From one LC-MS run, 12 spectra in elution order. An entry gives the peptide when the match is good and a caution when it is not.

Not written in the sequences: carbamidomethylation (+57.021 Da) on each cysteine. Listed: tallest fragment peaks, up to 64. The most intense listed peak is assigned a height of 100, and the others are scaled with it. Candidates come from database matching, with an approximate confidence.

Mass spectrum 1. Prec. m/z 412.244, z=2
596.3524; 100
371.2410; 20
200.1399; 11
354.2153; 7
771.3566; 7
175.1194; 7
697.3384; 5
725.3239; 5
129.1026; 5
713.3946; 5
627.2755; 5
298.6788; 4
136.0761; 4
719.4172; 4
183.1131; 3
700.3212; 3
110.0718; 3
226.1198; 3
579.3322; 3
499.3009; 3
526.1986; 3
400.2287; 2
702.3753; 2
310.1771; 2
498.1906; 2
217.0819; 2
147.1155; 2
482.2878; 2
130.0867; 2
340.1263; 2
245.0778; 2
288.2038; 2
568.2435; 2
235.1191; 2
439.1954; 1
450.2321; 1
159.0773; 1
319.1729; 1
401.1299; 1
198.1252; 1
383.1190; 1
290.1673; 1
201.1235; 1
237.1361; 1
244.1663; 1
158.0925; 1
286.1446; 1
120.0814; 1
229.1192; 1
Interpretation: NIPQPVR
ID confidence: 90%
Mods: none | Bonds covered: 4 of 6 | Residues whose order the peaks leave open: N1-I2, P5-V6
Assigned peaks: 158.0925 is y1-NH3, 175.1194 is y1, 198.1252 is internal-PQ-CO, 200.1399 is a2, 226.1198 is internal-PQ, 290.1673 is y5-NH3++, 298.6788 is y5++, 354.2153 is y3-NH3, 371.2410 is y3, 499.3009 is y4, 579.3322 is y5-NH3, 596.3524 is y5

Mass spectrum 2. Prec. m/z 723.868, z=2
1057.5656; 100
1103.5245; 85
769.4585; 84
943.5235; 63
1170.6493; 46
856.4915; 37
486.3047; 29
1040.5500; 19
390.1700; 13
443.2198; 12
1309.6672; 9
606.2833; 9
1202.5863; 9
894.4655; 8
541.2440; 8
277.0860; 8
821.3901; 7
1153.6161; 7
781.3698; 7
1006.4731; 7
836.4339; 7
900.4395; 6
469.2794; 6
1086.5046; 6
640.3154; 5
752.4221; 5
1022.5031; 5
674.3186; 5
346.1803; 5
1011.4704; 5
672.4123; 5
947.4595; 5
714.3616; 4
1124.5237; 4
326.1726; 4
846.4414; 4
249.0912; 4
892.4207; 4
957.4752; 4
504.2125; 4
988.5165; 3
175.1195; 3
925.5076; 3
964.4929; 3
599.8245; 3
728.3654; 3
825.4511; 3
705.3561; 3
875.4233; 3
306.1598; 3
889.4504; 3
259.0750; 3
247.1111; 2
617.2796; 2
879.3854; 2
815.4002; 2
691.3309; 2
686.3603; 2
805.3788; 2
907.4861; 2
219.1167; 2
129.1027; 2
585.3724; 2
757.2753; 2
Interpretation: M(+15.99)ELNSSPSVPLTR
ID confidence: 99%
Mods: oxidation on M1 | Bonds covered: 9 of 12 | Source protein: Hexose transporter 1 (GT1, Q8MUM2) | Residues: 519-531 | Protein's organism: Toxoplasma gondii | Residues whose order the peaks leave open: M1-E2, P10-T12
Assigned peaks: 175.1195 is y1, 249.0912 is a2, 259.0750 is b2-H2O, 277.0860 is b2, 326.1726 is b3-CH4SO, 390.1700 is b3, 469.2794 is y4-NH3, 486.3047 is y4, 504.2125 is b4, 585.3724 is y5, 672.4123 is y6, 769.4585 is y7, 856.4915 is y8, 925.5076 is y9-H2O, 943.5235 is y9, 1057.5656 is y10, 1153.6161 is y11-NH3, 1170.6493 is y11

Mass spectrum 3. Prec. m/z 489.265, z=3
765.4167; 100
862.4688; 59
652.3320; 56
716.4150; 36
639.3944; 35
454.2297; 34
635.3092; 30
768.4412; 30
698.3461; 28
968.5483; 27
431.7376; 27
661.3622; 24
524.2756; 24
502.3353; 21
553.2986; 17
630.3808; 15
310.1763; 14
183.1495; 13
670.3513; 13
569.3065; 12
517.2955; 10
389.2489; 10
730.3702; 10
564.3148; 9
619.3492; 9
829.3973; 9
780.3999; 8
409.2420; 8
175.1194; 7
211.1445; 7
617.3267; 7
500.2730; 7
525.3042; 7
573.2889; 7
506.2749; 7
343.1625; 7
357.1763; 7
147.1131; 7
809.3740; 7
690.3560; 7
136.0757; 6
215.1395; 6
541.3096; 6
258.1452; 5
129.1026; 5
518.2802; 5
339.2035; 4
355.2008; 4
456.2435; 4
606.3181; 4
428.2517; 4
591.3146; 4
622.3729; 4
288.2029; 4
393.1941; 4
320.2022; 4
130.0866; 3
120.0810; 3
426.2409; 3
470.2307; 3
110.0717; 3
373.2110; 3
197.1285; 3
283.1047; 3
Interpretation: QGNPTSLEHLTIR
ID confidence: 99%
Mods: none | Bonds covered: 7 of 12 | Source protein: Small nuclear ribonucleoprotein Sm D1 (BN1205_085650, B9Q1R0) | Residues: 49-61 | Protein's organism: Toxoplasma gondii | Residues whose order the peaks leave open: Q1-T5, S6-L7
Assigned peaks: 110.0717 is immonium H, 175.1194 is y1, 283.1047 is b3-NH3, 288.2029 is y2, 320.2022 is y5++, 389.2489 is y3, 502.3353 is y4, 622.3729 is y5-NH3, 639.3944 is y5, 670.3513 is a7, 698.3461 is b7, 768.4412 is y6, 809.3740 is b8-H2O, 968.5483 is y8

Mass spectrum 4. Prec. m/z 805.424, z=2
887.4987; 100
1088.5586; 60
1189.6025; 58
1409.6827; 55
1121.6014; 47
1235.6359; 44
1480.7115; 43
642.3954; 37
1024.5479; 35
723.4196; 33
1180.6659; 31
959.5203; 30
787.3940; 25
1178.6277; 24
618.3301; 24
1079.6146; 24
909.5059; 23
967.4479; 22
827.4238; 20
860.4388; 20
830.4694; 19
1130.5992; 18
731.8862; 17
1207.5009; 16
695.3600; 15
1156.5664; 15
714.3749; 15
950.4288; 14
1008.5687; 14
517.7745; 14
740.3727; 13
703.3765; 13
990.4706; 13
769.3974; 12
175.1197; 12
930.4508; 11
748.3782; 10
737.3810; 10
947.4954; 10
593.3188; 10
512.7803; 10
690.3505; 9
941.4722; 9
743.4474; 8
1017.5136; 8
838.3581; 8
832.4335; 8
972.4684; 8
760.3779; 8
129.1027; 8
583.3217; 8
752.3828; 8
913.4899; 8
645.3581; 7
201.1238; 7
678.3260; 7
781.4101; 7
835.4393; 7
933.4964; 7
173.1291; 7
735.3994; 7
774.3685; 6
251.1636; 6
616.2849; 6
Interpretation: FGGLGGPHGSTPGISIR
ID confidence: 90%
Mods: none | Bonds covered: 12 of 16 | Source protein: C3H1-type domain-containing protein (BN1205_004550, B6KGY9) | Residues: 912-928 | Protein's organism: Toxoplasma gondii | Residues whose order the peaks leave open: G3-L4, P12-I14, S15-I16
Assigned peaks: 175.1197 is y1, 512.7803 is y10++, 618.3301 is y13++, 642.3954 is y6, 703.3765 is y15++, 731.8862 is y16++, 743.4474 is y7, 830.4694 is y8, 887.4987 is y9, 1024.5479 is y10, 1121.6014 is y11, 1178.6277 is y12, 1235.6359 is b14

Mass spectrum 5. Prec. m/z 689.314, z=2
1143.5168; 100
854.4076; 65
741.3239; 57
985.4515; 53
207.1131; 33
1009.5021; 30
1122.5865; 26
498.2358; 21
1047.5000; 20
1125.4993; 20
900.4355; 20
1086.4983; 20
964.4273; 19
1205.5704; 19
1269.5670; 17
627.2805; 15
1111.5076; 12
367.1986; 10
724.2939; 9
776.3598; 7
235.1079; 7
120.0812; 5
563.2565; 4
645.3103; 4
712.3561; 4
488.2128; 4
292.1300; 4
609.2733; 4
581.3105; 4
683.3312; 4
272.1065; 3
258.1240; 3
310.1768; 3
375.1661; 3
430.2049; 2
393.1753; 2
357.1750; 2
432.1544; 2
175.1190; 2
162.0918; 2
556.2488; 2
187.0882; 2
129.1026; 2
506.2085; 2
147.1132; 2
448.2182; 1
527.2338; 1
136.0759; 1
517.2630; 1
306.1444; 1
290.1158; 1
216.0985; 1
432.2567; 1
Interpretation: SFGTMINEMGYK
ID confidence: 99%
Mods: none | Bonds covered: 10 of 11 | Source protein: Phosphate carrier protein, putative (BN1205_029620, B9PRN1) | Residues: 424-435 | Protein's organism: Toxoplasma gondii | Residues whose order the peaks leave open: S1-F2
Assigned peaks: 120.0812 is immonium F, 129.1026 is y1-H2O, 136.0759 is immonium Y, 147.1132 is y1, 207.1131 is a2, 235.1079 is b2, 272.1065 is internal-GTM-H2O, 290.1158 is internal-GTM, 292.1300 is b3, 306.1444 is internal-FGT, 310.1768 is y2, 357.1750 is internal-INE, 367.1986 is y3, 375.1661 is b4-H2O, 393.1753 is b4, 432.1544 is internal-NEMG, 498.2358 is y4, 506.2085 is b5-H2O, 563.2565 is y10-H2O++, 609.2733 is y5-H2O, 627.2805 is y5, 724.2939 is y6-NH3, 741.3239 is y6, 854.4076 is y7, 985.4515 is y8, 1086.4983 is y9, 1125.4993 is y10-H2O, 1143.5168 is y10

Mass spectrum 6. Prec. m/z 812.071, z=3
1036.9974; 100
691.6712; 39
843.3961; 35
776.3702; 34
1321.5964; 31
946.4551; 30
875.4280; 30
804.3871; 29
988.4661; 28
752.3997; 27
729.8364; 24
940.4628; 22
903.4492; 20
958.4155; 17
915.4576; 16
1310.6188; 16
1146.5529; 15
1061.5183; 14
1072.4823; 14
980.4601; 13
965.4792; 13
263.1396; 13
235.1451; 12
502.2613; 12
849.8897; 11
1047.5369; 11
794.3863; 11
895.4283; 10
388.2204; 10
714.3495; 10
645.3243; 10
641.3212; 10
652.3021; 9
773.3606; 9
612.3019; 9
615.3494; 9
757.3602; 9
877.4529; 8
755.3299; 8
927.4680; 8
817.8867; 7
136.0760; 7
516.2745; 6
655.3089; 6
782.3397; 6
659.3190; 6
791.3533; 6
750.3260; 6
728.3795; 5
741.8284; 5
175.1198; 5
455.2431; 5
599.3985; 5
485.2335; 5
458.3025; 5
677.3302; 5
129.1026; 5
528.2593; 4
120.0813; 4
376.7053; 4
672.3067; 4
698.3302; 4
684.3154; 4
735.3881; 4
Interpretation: YVVPPQYLDEDTVYHLNPSGK
ID confidence: 90%
Mods: none | Bonds covered: 9 of 20 | Source protein: S-adenosylmethionine synthase (BN1205_090610, B9PPM7) | Residues: 237-257 | Protein's organism: Toxoplasma gondii | Residues whose order the peaks leave open: Y1-V2, P5-Y7, L8-V13, P18-K21
Assigned peaks: 129.1026 is y1-H2O, 136.0760 is immonium Y, 235.1451 is a2, 263.1396 is b2, 376.7053 is y7++, 388.2204 is y4, 485.2335 is y5-NH3, 502.2613 is y5, 528.2593 is internal-YHLN, 615.3494 is y6, 691.6712 is y18+++, 714.3495 is internal-PPQYLD, 735.3881 is y7-NH3, 752.3997 is y7, 794.3863 is y14++, 915.4576 is y8, 988.4661 is y17++, 1036.9974 is y18++

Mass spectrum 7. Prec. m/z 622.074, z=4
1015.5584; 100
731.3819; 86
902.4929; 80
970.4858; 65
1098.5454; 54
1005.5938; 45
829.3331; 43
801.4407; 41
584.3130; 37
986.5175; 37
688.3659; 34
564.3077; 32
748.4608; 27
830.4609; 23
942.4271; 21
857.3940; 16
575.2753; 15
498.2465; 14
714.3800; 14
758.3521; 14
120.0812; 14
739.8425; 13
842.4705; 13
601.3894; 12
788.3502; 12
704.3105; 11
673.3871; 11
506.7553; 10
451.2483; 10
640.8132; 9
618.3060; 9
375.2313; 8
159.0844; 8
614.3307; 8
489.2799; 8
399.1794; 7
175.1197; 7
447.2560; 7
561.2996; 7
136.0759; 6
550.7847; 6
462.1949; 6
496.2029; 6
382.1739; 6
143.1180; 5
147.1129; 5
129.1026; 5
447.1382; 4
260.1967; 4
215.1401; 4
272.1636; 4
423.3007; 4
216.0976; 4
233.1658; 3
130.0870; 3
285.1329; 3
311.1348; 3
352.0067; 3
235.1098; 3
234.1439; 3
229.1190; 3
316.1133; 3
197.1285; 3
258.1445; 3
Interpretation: TGIEDDLREVLQTNAVFHNVSK
ID confidence: 90%
Mods: none | Bonds covered: 8 of 21 | Source protein: Zinc finger (C2H2 type) domain-containing protein (BN1205_046975, V4ZL59) | Residues: 41-62 | Protein's organism: Toxoplasma gondii | Residues whose order the peaks leave open: T1-I3, E4-N14, N19-V20
Assigned peaks: 120.0812 is immonium F, 129.1026 is y1-H2O, 130.0870 is y1-NH3, 147.1129 is y1, 234.1439 is y2, 272.1636 is b3, 399.1794 is internal-FHN, 447.2560 is y4, 451.2483 is y8++, 498.2465 is internal-VFHN, 584.3130 is y5, 731.3819 is y6, 830.4609 is y7, 1098.5454 is y19-H2O++

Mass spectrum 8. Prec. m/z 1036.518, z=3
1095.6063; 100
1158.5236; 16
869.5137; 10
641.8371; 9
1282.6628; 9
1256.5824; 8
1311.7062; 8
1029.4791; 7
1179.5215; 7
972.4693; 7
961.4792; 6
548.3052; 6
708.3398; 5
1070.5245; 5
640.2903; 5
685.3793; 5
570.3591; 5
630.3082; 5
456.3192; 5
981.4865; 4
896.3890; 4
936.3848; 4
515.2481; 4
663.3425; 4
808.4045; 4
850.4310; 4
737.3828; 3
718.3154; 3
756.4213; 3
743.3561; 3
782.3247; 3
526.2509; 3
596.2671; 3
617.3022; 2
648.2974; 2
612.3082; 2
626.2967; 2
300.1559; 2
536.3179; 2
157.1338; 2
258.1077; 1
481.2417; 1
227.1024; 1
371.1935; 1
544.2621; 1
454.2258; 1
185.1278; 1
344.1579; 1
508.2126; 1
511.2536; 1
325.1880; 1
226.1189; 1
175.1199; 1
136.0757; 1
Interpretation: ALDTNQNGELDTHELFDVPELADNPLVK
ID confidence: 90%
Mods: none | Bonds covered: 9 of 27 | Source protein: Protein phosphatase 2B regulatory subunit (BN1205_034400, A0A0F7UWK0) | Residues: 36-63 | Protein's organism: Toxoplasma gondii | Residues whose order the peaks leave open: A1-L2, T4-N5, Q6-V18, P19-E20, P25-K28
Assigned peaks: 157.1338 is a2, 185.1278 is b2, 227.1024 is internal-PE, 300.1559 is b3, 325.1880 is internal-NPL, 344.1579 is internal-TNQ, 456.3192 is y4, 481.2417 is internal-THEL, 515.2481 is b5, 526.2509 is internal-PELAD, 548.3052 is y10++, 570.3591 is y5, 640.2903 is internal-PELADN, 685.3793 is y6, 756.4213 is y7, 869.5137 is y8, 1095.6063 is y10

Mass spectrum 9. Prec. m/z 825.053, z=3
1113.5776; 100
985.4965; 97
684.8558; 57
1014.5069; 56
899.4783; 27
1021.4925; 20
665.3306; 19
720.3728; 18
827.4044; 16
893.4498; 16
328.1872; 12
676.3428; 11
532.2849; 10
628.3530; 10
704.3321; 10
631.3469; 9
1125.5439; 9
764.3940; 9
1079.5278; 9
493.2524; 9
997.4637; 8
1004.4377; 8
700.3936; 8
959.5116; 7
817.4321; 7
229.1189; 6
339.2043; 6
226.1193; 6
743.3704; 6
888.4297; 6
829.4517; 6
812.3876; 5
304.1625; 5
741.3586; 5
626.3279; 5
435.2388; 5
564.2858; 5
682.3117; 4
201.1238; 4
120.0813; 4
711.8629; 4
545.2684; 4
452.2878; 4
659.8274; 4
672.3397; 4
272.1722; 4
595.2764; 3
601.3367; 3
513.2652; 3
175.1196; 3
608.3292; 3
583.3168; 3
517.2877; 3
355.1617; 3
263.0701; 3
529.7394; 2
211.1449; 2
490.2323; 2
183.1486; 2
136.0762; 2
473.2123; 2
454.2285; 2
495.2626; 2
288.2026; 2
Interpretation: DM(+15.99)IEM(+15.99)IVHGMEGIPQEVIDER
ID confidence: 60%
Also possible: DM(+15.99)IEMIVHGM(+15.99)EGIPQEVIDER, 20%; DMIEM(+15.99)IVHGM(+15.99)EGIPQEVIDER, 5%
The fragments leave the site open.
Source protein: Zinc finger (C2H2 type) protein, putative (BN1205_033890, B9PSE3) | Residues: 75-95 | Protein's organism: Toxoplasma gondii
Assigned peaks under the best match: 175.1196 is y1, 263.0701 is b2, 304.1625 is y2, 493.2524 is y8++, 529.7394 is b9++, 631.3469 is y5, 985.4965 is y8

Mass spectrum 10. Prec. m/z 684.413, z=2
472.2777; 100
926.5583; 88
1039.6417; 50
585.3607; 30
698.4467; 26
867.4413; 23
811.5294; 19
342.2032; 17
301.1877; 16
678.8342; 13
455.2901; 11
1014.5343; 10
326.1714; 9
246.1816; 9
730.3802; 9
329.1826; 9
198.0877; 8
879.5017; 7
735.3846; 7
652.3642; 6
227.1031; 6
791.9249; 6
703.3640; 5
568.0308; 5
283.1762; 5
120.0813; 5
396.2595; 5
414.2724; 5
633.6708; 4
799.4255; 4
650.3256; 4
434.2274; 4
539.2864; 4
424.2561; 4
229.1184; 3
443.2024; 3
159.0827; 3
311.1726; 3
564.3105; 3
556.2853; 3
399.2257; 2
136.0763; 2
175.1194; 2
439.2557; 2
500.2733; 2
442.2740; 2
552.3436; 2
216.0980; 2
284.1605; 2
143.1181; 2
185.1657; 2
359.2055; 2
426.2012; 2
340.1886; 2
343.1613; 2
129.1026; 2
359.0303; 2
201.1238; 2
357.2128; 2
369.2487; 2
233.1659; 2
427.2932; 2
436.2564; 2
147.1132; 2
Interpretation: GTGLIDILLPEVK
ID confidence: 99%
Mods: none | Bonds covered: 9 of 12 | Source protein: Cysteine repeat modular protein B (TGRH88_015880, A0A7J6KC99) | Residues: 5822-5834 | Protein's organism: Toxoplasma gondii | Residues whose order the peaks leave open: G1-G3, P10-E11
Assigned peaks: 129.1026 is y1-H2O, 147.1132 is y1, 198.0877 is b3-H2O, 201.1238 is internal-ID-CO, 216.0980 is b3, 227.1031 is internal-PE, 229.1184 is internal-ID, 246.1816 is y2, 301.1877 is a4, 311.1726 is b4-H2O, 326.1714 is internal-PEV, 329.1826 is b4, 340.1886 is internal-LPE, 342.2032 is internal-LID, 357.2128 is y3-H2O, 399.2257 is internal-GLID, 424.2561 is b5-H2O, 439.2557 is internal-LPEV, 455.2901 is internal-LIDI, 472.2777 is y4, 539.2864 is b6-H2O, 585.3607 is y5, 652.3642 is b7-H2O, 698.4467 is y6, 811.5294 is y7, 926.5583 is y8, 1039.6417 is y9

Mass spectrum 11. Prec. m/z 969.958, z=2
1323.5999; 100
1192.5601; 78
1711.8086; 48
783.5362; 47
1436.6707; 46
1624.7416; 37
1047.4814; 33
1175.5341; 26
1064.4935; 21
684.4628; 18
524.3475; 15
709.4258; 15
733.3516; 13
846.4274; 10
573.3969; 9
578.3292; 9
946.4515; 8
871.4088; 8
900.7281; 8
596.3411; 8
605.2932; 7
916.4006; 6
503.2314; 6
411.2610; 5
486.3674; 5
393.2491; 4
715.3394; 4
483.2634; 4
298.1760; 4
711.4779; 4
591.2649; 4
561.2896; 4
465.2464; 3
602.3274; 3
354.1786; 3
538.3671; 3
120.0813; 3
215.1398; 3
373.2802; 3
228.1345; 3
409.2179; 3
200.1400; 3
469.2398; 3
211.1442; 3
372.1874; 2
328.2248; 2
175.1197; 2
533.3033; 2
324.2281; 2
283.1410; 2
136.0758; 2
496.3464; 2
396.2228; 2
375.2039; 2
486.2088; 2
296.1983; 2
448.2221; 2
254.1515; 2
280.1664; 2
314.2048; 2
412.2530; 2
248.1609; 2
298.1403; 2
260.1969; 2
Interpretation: NLSGMLM(+15.99)QW(+15.99)IQTEEAR
ID confidence: 99%
Mods: oxidation on M7 and oxidation on W9 | Bonds covered: 10 of 15 | Source protein: Lysine decarboxylase domain-containing protein (BN1205_060750, B9Q6L3) | Residues: 149-164 | Protein's organism: Toxoplasma gondii | Residues whose order the peaks leave open: N1-L2, M7-W9, T12-E13, E14-A15
Assigned peaks: 175.1197 is y1, 200.1400 is a2, 228.1345 is b2, 298.1403 is b3-NH3, 354.1786 is b4-H2O, 372.1874 is b4, 375.2039 is y3, 486.2088 is b5-NH3, 503.2314 is b5, 591.2649 is internal-LM(+15.99)QW(+15.99), 605.2932 is y5, 715.3394 is y6-H2O, 733.3516 is y6, 846.4274 is y7, 1323.5999 is y10, 1436.6707 is y11, 1624.7416 is y13, 1711.8086 is y14

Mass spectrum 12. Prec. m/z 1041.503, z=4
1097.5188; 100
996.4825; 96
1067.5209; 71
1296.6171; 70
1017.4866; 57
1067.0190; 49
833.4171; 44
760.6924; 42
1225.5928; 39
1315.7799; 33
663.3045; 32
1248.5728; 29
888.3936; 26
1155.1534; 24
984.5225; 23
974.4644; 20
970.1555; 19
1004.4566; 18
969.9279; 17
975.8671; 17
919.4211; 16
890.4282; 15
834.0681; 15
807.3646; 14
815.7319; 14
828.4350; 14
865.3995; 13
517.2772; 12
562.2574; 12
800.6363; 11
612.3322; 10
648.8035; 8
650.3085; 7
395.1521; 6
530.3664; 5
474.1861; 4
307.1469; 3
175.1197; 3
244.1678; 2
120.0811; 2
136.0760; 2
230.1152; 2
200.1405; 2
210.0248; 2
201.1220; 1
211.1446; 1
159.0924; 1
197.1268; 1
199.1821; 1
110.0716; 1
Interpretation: CPHPLTFDVNNPLHLDYVM(+15.99)AAANLFAQTYGLTGSQDR
ID confidence: 90%
Mods: oxidation on M19 | Bonds covered: 12 of 36 | Source protein: Ubiquitin-like modifier-activating enzyme 1 (UBA1, P22314) | Residues: 748-784 | Protein's organism: Homo sapiens | Residues whose order the peaks leave open: C1-H3, P4-Y17, A20-F25, G30-L31, G33-D36
Assigned peaks: 110.0716 is immonium H, 120.0811 is immonium F, 136.0760 is immonium Y, 175.1197 is y1, 211.1446 is internal-PL, 230.1152 is internal-QT, 395.1521 is b3, 474.1861 is b4-H2O, 562.2574 is y5, 648.8035 is y12++, 663.3045 is y6, 760.6924 is b19+++, 833.4171 is y8, 996.4825 is y9, 1017.4866 is b17++, 1067.0190 is b18++, 1067.5209 is b18++ isotope, 1097.5188 is y10, 1225.5928 is y11, 1296.6171 is y12

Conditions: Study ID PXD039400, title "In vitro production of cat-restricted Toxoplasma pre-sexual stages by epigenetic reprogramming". Species in the dataset: Homo sapiens and Toxoplasma gondii RH. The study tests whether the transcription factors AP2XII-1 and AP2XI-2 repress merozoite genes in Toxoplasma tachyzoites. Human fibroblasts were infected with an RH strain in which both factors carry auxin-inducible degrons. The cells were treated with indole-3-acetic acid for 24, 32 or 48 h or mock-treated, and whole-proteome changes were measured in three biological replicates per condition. Sample conditions: strain: RH AP2XII-1 mAID / AP2XI-2 mAID; material: infected human foreskin fibroblast cells; genotype: AP2XII-1 and AP2XI-2 conditional double knockdown (auxin-inducible degron); treatment: indole-3-acetic acid (AP2 depletion); time: 48 h; medium: DMEM with 10% fetal bovine serum. Proteins were cut into peptides with trypsin. The instrument in this experiment was Q Exactive HF.